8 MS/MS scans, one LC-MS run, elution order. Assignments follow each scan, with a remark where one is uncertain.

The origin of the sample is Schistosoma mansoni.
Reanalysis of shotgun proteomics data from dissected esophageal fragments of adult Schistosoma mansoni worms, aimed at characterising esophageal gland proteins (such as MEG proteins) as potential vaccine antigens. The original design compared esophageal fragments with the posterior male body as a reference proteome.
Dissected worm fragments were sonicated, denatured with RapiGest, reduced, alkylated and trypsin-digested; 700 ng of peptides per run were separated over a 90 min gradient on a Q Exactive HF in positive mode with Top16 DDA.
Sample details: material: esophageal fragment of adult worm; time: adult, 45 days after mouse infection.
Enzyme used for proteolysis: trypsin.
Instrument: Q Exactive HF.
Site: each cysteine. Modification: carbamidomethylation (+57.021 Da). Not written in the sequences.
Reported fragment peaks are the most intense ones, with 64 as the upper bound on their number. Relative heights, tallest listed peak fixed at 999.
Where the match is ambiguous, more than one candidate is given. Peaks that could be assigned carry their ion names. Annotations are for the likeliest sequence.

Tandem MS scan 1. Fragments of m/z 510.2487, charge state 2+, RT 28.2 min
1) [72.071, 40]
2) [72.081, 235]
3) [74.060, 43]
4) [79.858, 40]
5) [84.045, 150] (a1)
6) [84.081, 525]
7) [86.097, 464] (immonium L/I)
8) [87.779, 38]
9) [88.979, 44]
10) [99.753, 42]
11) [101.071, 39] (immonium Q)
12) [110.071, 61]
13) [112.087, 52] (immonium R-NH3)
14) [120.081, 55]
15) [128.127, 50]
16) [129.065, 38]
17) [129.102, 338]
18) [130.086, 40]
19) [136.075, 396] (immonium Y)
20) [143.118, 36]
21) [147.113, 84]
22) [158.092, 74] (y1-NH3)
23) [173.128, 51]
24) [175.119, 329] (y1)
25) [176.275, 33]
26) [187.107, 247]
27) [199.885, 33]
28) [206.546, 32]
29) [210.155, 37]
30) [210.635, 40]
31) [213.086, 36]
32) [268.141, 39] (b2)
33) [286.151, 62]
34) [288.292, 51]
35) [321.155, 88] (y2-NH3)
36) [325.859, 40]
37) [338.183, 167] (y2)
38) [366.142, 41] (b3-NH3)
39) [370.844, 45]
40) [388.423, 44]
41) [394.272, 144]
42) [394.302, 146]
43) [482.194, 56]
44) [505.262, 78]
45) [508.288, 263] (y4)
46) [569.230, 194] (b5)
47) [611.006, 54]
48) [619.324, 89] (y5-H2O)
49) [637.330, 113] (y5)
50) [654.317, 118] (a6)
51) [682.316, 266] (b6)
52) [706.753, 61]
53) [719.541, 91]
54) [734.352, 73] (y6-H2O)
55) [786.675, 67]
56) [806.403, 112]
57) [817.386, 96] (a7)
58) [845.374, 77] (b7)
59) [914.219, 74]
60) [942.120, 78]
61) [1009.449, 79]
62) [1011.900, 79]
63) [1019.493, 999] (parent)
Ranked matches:
1. (pyro)-QRDEGIYR - very high

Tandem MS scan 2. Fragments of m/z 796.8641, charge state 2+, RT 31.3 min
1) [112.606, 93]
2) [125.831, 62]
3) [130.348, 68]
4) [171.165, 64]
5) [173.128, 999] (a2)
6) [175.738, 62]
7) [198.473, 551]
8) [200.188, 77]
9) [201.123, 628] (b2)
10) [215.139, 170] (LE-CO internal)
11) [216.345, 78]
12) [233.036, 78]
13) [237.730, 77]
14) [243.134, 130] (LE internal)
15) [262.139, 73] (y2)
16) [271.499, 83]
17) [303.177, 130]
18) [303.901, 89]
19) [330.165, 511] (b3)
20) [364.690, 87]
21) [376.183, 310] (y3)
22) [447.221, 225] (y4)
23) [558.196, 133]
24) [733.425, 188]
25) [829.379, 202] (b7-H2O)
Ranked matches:
1. SLELEQM(ox)NNAANDK - high

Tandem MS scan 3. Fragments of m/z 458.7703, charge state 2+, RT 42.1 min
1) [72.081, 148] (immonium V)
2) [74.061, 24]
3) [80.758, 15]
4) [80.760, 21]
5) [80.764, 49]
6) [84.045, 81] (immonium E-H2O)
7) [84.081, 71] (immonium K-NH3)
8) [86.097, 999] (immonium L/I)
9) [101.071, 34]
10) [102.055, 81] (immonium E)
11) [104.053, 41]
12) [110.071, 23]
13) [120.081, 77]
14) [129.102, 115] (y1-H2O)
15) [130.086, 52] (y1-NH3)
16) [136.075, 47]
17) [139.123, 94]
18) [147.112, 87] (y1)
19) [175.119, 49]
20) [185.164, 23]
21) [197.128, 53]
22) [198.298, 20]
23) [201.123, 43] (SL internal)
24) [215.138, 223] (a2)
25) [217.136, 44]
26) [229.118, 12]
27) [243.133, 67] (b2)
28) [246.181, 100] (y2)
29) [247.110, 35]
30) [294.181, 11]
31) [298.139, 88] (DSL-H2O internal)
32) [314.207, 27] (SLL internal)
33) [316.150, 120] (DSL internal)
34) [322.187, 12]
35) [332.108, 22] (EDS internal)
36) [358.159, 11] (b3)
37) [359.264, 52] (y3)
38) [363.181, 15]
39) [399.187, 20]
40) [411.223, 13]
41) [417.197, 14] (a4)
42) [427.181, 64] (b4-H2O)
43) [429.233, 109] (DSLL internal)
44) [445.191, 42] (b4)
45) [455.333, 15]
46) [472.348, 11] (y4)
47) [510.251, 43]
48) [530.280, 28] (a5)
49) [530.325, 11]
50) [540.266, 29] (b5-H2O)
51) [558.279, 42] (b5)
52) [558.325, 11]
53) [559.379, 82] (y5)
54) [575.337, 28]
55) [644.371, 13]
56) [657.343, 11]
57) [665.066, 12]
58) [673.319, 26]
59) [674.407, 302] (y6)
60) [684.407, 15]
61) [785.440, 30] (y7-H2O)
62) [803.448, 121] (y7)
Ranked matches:
1. LEDSLLVK - very high

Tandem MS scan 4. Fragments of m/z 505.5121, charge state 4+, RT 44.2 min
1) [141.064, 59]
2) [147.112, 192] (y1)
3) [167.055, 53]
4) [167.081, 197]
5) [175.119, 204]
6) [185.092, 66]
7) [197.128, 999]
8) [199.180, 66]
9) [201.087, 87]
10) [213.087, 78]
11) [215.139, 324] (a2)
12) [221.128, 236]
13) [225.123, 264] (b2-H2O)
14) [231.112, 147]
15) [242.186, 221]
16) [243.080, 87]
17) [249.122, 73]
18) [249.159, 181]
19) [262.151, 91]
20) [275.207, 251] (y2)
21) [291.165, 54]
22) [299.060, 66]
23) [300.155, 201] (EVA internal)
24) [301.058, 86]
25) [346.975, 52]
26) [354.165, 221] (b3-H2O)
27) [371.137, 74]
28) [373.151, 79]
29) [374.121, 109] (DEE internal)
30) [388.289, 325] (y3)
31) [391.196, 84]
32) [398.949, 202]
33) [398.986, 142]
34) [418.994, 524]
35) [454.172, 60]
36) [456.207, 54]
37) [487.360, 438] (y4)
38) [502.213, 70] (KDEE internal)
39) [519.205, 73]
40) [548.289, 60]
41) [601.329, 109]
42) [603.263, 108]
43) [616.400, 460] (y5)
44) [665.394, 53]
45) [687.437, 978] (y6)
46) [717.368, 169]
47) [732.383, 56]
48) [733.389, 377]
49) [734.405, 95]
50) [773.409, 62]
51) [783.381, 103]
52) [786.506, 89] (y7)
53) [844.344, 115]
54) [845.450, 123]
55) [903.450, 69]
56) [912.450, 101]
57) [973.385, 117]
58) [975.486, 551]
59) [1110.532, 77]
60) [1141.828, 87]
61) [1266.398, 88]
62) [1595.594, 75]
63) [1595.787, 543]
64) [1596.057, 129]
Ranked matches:
1. ELEMQTKDEEVAEVLKK - high

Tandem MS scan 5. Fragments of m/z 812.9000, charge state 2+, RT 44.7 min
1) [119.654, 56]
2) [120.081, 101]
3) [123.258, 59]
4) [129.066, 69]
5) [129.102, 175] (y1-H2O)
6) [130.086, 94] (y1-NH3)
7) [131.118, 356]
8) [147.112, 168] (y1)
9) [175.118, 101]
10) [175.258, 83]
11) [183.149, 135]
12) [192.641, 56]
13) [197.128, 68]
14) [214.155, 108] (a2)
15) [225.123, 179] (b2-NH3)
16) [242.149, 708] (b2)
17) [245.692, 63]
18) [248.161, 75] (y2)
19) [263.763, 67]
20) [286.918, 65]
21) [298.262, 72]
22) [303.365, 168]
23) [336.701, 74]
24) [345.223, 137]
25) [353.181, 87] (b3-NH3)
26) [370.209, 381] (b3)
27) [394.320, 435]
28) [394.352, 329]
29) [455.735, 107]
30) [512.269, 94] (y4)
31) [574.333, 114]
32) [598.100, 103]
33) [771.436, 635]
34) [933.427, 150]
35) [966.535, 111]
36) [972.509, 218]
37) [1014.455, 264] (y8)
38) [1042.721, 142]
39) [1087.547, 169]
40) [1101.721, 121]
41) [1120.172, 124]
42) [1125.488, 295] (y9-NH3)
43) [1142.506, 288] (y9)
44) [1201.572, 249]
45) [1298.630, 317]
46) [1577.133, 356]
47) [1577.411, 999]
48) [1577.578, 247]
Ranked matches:
1. LQQIQDCLNYTTK - very high

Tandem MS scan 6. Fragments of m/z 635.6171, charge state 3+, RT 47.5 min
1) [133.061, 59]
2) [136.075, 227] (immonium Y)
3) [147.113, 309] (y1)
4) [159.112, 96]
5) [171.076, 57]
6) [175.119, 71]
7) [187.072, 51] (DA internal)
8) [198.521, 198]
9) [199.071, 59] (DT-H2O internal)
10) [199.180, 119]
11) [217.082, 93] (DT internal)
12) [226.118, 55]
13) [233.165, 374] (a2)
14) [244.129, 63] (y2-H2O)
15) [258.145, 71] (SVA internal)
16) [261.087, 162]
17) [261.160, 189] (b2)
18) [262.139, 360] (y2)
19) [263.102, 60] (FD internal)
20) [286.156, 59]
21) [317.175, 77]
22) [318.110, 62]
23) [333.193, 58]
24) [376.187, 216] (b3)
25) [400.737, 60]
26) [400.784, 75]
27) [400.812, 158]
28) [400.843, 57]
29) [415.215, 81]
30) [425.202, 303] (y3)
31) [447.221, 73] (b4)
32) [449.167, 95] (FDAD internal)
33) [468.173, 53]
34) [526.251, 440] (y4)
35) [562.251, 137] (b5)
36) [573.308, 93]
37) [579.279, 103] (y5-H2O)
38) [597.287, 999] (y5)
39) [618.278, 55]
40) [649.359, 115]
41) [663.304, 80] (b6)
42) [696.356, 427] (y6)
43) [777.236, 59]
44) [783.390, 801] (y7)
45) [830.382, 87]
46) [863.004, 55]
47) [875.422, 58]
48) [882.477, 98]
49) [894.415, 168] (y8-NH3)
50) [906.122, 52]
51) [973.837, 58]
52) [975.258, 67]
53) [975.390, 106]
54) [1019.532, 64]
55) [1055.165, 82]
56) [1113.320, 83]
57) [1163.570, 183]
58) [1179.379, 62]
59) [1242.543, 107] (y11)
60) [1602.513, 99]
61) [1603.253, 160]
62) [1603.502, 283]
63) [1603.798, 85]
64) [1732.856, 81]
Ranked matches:
1. IFDADTTDDQSVATYDK - very high

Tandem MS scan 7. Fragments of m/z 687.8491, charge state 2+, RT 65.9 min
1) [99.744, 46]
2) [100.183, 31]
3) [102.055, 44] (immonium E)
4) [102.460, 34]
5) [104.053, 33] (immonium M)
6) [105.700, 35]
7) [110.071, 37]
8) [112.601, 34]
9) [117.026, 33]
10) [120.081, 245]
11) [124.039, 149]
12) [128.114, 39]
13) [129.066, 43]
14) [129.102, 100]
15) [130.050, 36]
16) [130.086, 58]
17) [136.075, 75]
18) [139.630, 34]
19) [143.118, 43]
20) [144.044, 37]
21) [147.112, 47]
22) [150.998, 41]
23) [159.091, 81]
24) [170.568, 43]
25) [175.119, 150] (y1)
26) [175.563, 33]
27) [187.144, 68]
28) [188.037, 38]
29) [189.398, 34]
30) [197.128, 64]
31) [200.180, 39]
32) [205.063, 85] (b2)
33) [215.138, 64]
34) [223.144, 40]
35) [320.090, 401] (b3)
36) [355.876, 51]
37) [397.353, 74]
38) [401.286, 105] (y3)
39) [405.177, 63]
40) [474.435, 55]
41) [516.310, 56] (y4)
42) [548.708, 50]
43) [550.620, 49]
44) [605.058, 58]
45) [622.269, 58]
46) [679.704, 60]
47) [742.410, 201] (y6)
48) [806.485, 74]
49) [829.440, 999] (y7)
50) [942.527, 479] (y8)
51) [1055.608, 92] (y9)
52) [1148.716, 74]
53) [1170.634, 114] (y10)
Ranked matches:
1. GM(ox)DLISPEDLLR - very high

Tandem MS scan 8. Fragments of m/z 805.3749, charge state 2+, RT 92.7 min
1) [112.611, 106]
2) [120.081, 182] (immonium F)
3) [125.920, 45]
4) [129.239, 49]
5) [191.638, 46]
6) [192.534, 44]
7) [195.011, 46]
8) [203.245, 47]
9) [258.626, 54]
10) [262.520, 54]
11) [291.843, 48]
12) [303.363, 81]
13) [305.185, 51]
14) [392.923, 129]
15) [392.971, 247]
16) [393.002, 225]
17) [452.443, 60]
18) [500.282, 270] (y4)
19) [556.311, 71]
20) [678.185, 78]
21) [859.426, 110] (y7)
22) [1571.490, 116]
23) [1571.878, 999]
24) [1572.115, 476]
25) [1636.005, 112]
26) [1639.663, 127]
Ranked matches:
1. (pyro)-QTDFYLPFDPIDR - low